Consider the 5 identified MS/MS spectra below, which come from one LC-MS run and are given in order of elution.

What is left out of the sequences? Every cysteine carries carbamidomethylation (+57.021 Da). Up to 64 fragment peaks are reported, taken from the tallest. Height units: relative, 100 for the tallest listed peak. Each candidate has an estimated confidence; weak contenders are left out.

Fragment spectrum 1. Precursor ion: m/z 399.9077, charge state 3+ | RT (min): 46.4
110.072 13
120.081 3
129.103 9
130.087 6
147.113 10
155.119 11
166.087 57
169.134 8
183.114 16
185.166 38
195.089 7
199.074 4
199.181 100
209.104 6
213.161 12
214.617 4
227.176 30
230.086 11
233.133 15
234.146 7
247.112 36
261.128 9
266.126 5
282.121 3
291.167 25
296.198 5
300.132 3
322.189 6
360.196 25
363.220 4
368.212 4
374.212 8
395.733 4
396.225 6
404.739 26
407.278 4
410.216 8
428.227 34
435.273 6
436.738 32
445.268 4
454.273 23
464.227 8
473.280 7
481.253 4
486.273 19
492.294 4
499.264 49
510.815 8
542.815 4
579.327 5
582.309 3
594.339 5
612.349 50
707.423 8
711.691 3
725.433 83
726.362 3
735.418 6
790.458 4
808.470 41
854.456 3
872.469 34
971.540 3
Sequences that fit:
  LLVM[Oxidation]LLAHGSK (prob. 99%)
Matched peaks: H immonium 110.072, y1-H2O 129.103, y1-NH3 130.087, y1 147.113, int(LV-CO) 185.166, int(HG) 195.089, a2 199.181, int(AH) 209.104, int(LV) 213.161, y4 2+ 214.617, b2 227.176, int(M[Oxidation]L-CO) 233.133, y2 234.146, int(VM[Oxidation]) 247.112, int(M[Oxidation]L) 261.128, int(AHG) 266.126, int(HGS) 282.121, y3 291.167, int(LAH) 322.189, int(LVM[Oxidation]) 360.196, y7 2+ 363.220, int(M[Oxidation]LL) 374.212, y8-CH4SO 2+ 404.739, y4-H2O 410.216, y4 428.227, int(LLAH) 435.273, y8 2+ 436.738, b8-H2O 2+ 445.268, b8 2+ 454.273, b4 473.280, y5-H2O 481.253, y9 2+ 486.273, y5 499.264, y10-CH4SO 2+ 510.815, y10 2+ 542.815, y6-H2O 594.339, y6 612.349, y7-H2O 707.423, y7 725.433, y8-CH4SO 808.470, y8-H2O 854.456, y8 872.469, y9 971.540

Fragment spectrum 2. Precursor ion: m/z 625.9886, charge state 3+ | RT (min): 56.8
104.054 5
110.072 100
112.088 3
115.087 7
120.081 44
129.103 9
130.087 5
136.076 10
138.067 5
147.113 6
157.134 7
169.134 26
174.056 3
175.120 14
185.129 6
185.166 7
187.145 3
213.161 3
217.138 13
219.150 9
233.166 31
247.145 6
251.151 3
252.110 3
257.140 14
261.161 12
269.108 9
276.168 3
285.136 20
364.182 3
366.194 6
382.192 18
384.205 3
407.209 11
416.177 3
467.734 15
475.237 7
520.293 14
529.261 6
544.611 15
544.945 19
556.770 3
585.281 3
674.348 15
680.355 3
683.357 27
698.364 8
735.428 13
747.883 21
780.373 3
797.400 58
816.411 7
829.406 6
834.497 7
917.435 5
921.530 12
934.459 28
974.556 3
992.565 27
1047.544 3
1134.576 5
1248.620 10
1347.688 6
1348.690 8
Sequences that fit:
  LMHFVNSLHNYIMTR (prob. 99%)
Matched peaks: M immonium 104.054, H immonium 110.072, R-NH3 immonium 112.088, F immonium 120.081, Y immonium 136.076, y1 175.120, a2 217.138, int(FV-CO) 219.150, int(FV) 247.145, int(LH) 251.151, int(HN) 252.110, int(HF-CO) 257.140, int(MH) 269.108, y2 276.168, int(HF) 285.136, b3-H2O 364.182, b3 382.192, int(HFV) 384.205, y3 407.209, int(MHF) 416.177, y7 2+ 467.734, y4 520.293, b4 529.261, y13 3+ 544.611, y13 3+ isotope 544.945, y11 2+ 674.348, y5 683.357, y12 2+ 747.883, y6-NH3 780.373, y6 797.400, y13 2+ 816.411, b7 829.406, y7-NH3 917.435, y7 934.459, y8 1047.544, y9 1134.576, y10 1248.620, y11 1347.688, y11 isotope 1348.690

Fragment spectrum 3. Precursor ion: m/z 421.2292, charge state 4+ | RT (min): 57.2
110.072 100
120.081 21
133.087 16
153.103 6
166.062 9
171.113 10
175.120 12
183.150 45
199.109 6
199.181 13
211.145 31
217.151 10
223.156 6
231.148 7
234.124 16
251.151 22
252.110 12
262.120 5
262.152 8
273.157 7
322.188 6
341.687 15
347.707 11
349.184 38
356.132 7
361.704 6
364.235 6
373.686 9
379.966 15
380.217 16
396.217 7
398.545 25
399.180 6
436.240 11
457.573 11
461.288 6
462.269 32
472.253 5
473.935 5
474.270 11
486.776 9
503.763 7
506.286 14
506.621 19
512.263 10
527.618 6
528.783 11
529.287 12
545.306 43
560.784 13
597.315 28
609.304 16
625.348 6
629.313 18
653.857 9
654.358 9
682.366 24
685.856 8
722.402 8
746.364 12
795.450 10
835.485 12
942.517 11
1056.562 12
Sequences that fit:
  TPLLHNFLHM[Oxidation]LSSR (prob. 99%)
Matched peaks: H immonium 110.072, F immonium 120.081, a2 171.113, y1 175.120, b2 199.109, y2 262.152, y6-CH4SO 2+ 341.687, y3 349.184, int(LLH) 364.235, y6 2+ 373.686, int(HNF) 399.180, y11 3+ 457.573, int(PLLH) 461.288, y4 462.269, y8 2+ 503.763, int(LHNF) 512.263, y13 3+ 527.618, b9-NH3 2+ 528.783, b9-NH3 2+ isotope 529.287, y5-CH4SO 545.306, y9 2+ 560.784, y10-CH4SO 2+ 597.315, y5 609.304, y10 2+ 629.313, y11-CH4SO 2+ 653.857, y11-CH4SO 2+ isotope 654.358, y6-CH4SO 682.366, y11 2+ 685.856, int(PLLHNF) 722.402, y6 746.364, y7-CH4SO 795.450, y8-CH4SO 942.517, b9-NH3 1056.562

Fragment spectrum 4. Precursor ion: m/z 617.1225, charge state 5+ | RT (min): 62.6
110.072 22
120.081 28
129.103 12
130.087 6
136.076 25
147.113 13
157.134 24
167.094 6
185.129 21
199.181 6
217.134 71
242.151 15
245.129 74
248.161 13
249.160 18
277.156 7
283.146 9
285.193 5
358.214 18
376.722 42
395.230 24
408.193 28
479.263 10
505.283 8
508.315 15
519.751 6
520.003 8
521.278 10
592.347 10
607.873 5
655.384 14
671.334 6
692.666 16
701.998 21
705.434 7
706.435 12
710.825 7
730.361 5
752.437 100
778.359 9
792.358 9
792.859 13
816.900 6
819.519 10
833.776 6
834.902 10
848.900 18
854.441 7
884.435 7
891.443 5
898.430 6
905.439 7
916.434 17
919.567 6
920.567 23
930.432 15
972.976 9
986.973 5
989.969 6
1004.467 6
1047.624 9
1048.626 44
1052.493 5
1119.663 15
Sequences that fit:
  PFYLYTGRGPSSEAM[Oxidation]HVGHLIPFIFTK (prob. 90%)
Matched peaks: H immonium 110.072, F immonium 120.081, y1-H2O 129.103, y1-NH3 130.087, Y immonium 136.076, y1 147.113, a2 217.134, b2 245.129, y2 248.161, int(YL-CO) 249.160, int(YL) 277.156, int(IPF) 358.214, y6 2+ 376.722, y3 395.230, b3 408.193, int(PFIF) 505.283, y4 508.315, b4 521.278, y5 655.384, b19 3+ 701.998, y6 752.437, y23 3+ 854.441, b19 2+ 1052.493

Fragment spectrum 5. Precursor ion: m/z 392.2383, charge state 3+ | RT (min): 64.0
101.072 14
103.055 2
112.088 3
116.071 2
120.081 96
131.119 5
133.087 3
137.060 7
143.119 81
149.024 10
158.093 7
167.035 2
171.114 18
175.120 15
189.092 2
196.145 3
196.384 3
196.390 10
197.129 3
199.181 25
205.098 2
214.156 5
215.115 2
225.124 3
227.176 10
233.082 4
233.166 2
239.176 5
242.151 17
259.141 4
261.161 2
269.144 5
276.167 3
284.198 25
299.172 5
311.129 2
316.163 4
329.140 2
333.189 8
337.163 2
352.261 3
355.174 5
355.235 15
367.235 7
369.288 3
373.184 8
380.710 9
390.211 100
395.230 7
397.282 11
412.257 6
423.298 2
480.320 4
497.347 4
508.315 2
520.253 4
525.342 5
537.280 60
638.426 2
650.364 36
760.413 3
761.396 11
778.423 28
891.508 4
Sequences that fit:
  GILLQLFGGTR (prob. 99%)
Matched peaks: Q immonium 101.072, R-NH3 immonium 112.088, F immonium 120.081, a2 143.119, y1-NH3 158.093, b2 171.114, y1 175.120, int(IL-CO) 199.181, int(FG) 205.098, int(LQ-CO) 214.156, int(IL) 227.176, int(LF-CO) 233.166, int(LQ) 242.151, y2-NH3 259.141, int(LF) 261.161, y5 2+ 269.144, y2 276.167, b3 284.198, y3-NH3 316.163, y3 333.189, int(LLQ) 355.235, a4 369.288, y4-NH3 373.184, y7-H2O 2+ 380.710, y4 390.211, b4 397.282, a5 497.347, b5-NH3 508.315, y5-NH3 520.253, b5 525.342, y5 537.280, b6 638.426, y6 650.364, y7-H2O 760.413, y7-NH3 761.396, y7 778.423, y8 891.508

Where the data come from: The sample originates from Homo sapiens. Recorded for this sample: strain: HEK293; material: cells; fraction: 14. The proteins had been digested by trypsin. These are HCD spectra.